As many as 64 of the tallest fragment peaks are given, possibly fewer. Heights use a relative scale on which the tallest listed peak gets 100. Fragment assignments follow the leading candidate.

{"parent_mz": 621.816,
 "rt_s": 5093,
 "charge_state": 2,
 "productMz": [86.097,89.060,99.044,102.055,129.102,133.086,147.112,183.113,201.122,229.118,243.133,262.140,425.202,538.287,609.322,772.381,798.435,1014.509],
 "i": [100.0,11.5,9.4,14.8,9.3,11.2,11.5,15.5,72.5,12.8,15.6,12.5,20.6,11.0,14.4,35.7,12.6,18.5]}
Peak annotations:
- y1, 147.11
- y2, 262.14
- y3, 425.20
- y4, 538.29
- y5, 609.32
- y6, 772.38
- y8, 1014.51
- b2, 229.12
- y1-18, 129.10
- a1, 102.06
- a2, 201.12
- internal LE, 243.13
- L/I immonium, 86.10
What it could be:
- EVLEYALYDK | 99%
Chemical formula: C58H87N11O19
Bond coverage: 7 of 9
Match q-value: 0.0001
Neutral mass: 1241.617 Da
Residues the ladder does not order: E1-V2, L3-E4

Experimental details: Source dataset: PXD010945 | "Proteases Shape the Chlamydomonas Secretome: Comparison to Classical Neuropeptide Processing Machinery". This one is from Chlamydomonas reinhardtii. Protease used: trypsin. Analysis was carried out on Orbitrap Fusion.